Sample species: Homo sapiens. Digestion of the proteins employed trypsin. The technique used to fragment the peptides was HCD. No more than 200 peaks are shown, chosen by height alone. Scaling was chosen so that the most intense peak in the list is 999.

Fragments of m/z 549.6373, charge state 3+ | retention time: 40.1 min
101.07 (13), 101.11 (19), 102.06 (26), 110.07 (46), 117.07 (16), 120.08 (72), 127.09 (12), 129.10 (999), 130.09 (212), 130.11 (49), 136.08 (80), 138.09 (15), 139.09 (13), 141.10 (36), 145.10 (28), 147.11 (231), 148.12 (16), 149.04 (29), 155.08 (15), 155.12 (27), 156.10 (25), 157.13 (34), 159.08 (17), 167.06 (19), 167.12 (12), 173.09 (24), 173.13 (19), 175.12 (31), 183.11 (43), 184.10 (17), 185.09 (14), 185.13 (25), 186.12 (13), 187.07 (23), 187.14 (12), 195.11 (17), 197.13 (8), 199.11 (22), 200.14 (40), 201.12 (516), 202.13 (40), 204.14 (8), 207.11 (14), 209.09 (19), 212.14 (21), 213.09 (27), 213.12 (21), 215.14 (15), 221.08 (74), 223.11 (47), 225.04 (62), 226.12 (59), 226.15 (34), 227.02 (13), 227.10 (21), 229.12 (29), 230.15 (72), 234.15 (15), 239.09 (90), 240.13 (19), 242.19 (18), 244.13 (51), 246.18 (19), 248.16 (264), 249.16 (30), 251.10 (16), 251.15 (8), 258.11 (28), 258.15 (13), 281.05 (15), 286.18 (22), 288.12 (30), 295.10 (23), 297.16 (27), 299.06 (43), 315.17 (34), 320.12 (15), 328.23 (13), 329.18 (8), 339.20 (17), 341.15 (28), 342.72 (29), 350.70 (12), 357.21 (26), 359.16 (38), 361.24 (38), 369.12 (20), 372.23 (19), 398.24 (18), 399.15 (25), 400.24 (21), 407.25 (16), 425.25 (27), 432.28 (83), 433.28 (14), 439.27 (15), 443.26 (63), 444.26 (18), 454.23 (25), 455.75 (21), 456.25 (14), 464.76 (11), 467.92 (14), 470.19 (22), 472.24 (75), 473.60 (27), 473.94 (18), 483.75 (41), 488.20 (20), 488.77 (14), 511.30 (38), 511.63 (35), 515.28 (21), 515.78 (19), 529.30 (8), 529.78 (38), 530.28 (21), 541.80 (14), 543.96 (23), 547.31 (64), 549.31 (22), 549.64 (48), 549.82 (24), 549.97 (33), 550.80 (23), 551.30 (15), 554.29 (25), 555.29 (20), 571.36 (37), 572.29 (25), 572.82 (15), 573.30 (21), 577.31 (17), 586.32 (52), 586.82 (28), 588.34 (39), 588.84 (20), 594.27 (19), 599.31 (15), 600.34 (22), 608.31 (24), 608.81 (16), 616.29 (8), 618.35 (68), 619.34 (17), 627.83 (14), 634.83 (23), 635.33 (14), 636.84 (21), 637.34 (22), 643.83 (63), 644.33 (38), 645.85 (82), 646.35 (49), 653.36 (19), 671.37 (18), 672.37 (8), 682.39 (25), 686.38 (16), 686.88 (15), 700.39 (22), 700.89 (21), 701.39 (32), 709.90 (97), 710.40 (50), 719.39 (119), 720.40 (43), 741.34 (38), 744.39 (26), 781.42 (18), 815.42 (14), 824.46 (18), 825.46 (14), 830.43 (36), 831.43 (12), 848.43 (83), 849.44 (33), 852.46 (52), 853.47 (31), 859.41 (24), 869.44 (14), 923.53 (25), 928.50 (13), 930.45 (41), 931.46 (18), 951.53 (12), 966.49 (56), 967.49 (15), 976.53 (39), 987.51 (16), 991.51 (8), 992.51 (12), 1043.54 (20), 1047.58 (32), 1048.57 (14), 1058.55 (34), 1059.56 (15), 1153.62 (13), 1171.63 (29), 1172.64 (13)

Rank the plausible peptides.
DLKDKAKETADAITK, 99%

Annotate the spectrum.
129.10 = y1-H2O | 201.12 = a2 | 248.16 = y2 | 147.11 = y1 | 130.09 = y1-NH3 | 719.39 = y7 | 709.90 = y13++ | 848.43 = y8 | 432.28 = y4 | 645.85 = y12++ | 472.24 = b4 | 230.15 = y2-H2O | 618.35 = y6 | 547.31 = y5 | 643.83 = b12++ | 443.26 = KDKA internal | 244.13 = KD internal | 710.40 = y13++ isotope | 130.11 = y1-H2O isotope | 646.35 = y12++ isotope | 549.64 = precursor+++ | 720.40 = y7 isotope | 202.13 = a2 isotope | 200.14 = KA internal | 588.34 = y11++ | 976.53 = y9 | 359.16 = TADA internal | 511.30 = y14+++ | 644.33 = b12++ isotope | 361.24 = y3 | 830.43 = y8-H2O | 511.63 = y14+++ isotope | 157.13 = AI-CO internal | 315.17 = DKA internal | 849.44 = y8 isotope | 549.97 = precursor+++ isotope | 1047.58 = y10 | 701.39 = y7-H2O | 249.16 = y2 isotope | 288.12 = TAD internal | 229.12 = b2 | 145.10 = TA-CO internal | 258.11 = ADA internal | 473.60 = y13+++ | 357.21 = b3 | 102.06 = Imm-E | 185.13 = AI internal | 454.23 = b4-H2O | 173.09 = TA internal | 608.31 = b11++ | 543.96 = precursor-NH3+++ | 187.07 = AD internal | 634.83 = b12-H2O++ | 600.34 = b5 | 637.34 = y12-NH3++ | 400.24 = b7++ | 515.28 = b9++ | 636.84 = y12-H2O++ | 700.89 = y13-H2O++ | 455.75 = b8-H2O++ | 588.84 = y11++ isotope | 372.23 = KDK internal | 653.36 = b6-H2O | 515.78 = b9++ isotope | 240.13 = KE-H2O internal | 101.11 = Imm-K | 671.37 = b6 | 473.94 = y13+++ isotope | 242.19 = LK internal | 339.20 = b3-H2O | 159.08 = AD-CO internal | 608.81 = b11++ isotope | 148.12 = y1 isotope | 599.31 = b11-H2O++ | 215.14 = IT internal | 155.08 = TA-H2O internal | 1048.57 = y10 isotope | 635.33 = b12-H2O++ isotope | 433.28 = y4 isotope | 488.77 = y9++ | 541.80 = b10-H2O++ | 456.25 = b8-NH3++ | 258.15 = KE internal | 328.23 = KAK internal | 187.14 = IT-CO internal | 831.43 = y8-H2O isotope | 464.76 = b8++ | 329.18 = AKE internal | 672.37 = b6 isotope | 197.13 = IT-H2O internal | 529.30 = y5-H2O